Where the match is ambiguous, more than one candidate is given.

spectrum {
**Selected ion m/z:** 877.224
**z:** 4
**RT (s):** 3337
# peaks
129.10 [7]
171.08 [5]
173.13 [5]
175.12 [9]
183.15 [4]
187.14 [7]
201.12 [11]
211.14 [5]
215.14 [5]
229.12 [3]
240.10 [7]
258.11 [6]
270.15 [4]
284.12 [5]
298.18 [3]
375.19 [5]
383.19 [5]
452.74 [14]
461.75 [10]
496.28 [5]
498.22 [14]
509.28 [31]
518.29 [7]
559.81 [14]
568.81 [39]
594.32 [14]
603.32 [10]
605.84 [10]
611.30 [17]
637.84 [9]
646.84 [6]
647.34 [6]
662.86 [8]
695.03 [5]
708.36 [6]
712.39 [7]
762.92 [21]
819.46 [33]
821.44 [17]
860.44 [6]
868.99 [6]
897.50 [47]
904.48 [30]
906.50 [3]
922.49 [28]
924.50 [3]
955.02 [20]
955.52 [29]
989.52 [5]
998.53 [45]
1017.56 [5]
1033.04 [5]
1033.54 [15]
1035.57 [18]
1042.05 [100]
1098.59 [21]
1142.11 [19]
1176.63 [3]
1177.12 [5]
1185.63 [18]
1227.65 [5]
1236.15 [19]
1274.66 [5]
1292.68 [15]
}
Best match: IPADVDPLTITSSLSSDGVLTVNGPRKQVSGPER (likely, 80%); alternatively PIADVDPLTITSSLSSDGVLTVNGPRKQVSGPER (long shot, 15%)
Interpreted peaks (best match):
- 173.13: internal-SL-28
- 175.12: y1
- 183.15: a2
- 187.14: internal-LT-28
- 201.12: internal-SL
- 211.14: b2
- 215.14: internal-LT
- 284.12: internal-PAD
- 375.19: internal-SSLS
- 383.19: internal-PADV
- 496.28: b5
- 498.22: internal-PADVD
- 568.81: y10-17^2
- 605.84: y11^2
- 611.30: b6
- 662.86: y12^2
- 695.03: y20^3
- 708.36: b7
- 712.39: y13^2
- 762.92: y14^2
- 819.46: y15^2
- 821.44: b8
- 868.99: y16^2
- 897.50: y17^2
- 904.48: b9-18
- 922.49: b9
- 955.02: y18^2
- 955.52: y18^2 isotope
- 989.52: y19-18^2
- 998.53: y19^2
- 1017.56: b10-18
- 1033.04: y20-18^2
- 1033.54: y20-17^2
- 1035.57: b10
- 1042.05: y20^2
- 1098.59: y21^2
- 1142.11: y22^2
- 1176.63: y23-18^2
- 1177.12: y23-17^2
- 1185.63: y23^2
- 1227.65: y24-17^2
- 1236.15: y24^2
- 1292.68: y25^2

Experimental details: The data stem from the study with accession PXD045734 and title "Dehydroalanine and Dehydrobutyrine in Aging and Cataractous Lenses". Taxon: Homo sapiens. The sample: material: lens fiber cells; extract: urea-insoluble fraction; lens region: cortex. Digestion was done with trypsin. Peptides were fragmented with HCD and the spectra were recorded on Q Exactive.